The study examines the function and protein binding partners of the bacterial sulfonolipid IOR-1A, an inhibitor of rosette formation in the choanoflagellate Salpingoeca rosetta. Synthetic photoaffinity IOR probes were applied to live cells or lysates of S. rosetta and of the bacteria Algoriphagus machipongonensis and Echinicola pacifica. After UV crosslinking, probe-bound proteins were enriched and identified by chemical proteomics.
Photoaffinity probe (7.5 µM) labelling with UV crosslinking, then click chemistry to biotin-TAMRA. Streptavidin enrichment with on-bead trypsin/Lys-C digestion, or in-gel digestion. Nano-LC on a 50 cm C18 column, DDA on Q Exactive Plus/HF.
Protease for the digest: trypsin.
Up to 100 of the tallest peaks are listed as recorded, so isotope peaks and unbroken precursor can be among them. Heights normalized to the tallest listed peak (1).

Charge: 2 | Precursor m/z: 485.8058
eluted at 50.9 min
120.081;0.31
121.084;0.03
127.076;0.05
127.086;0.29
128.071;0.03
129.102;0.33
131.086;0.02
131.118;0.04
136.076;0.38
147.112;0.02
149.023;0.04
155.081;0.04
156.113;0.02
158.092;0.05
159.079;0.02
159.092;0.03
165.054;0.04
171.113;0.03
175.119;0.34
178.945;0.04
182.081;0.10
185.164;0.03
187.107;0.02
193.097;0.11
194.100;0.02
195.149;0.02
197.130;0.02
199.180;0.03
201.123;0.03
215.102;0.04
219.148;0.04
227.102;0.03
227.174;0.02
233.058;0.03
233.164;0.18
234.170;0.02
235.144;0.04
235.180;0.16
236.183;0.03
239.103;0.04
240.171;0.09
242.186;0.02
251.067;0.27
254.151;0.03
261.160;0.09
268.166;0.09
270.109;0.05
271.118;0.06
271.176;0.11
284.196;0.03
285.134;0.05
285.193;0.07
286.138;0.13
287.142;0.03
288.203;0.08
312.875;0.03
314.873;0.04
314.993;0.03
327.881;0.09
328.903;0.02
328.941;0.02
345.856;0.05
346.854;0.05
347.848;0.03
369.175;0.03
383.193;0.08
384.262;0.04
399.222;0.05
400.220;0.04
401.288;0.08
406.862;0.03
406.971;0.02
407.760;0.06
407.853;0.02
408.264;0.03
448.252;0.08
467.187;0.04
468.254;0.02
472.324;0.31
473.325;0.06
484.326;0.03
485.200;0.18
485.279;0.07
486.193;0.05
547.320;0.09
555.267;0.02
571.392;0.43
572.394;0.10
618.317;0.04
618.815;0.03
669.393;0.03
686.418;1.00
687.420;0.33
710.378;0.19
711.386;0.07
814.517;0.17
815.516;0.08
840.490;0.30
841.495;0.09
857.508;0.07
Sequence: [Carbamyl]-IKDVAIIR [uncertain] or IK[Carbamyl]DVAIIR [outside chance]
Positional isomers that this scan does not fully resolve.
Precursor neutral mass: 969.597 Da
Labelled peaks, taking the likeliest candidate: 129.102 = a1, 158.092 = y1-NH3, 171.113 = internal VA, 175.119 = y1, 187.107 = internal DV-CO, 199.180 = internal II-CO, 215.102 = internal DV, 227.174 = internal II, 268.166 = b2-NH3, 271.176 = y2-NH3, 284.196 = internal VAI, 285.193 = b2, 286.138 = internal DVA, 287.142 = internal DVA iso1, 288.203 = y2, 383.193 = b3-NH3, 384.262 = y3-NH3, 399.222 = internal DVAI, 400.220 = b3, 401.288 = y3, 407.760 = y7 2+, 408.264 = y7 2+ iso1, 472.324 = y4, 473.325 = y4 iso1, 571.392 = y5, 572.394 = y5 iso1, 669.393 = y6-NH3, 686.418 = y6, 687.420 = y6 iso1, 814.517 = y7, 815.516 = y7 iso1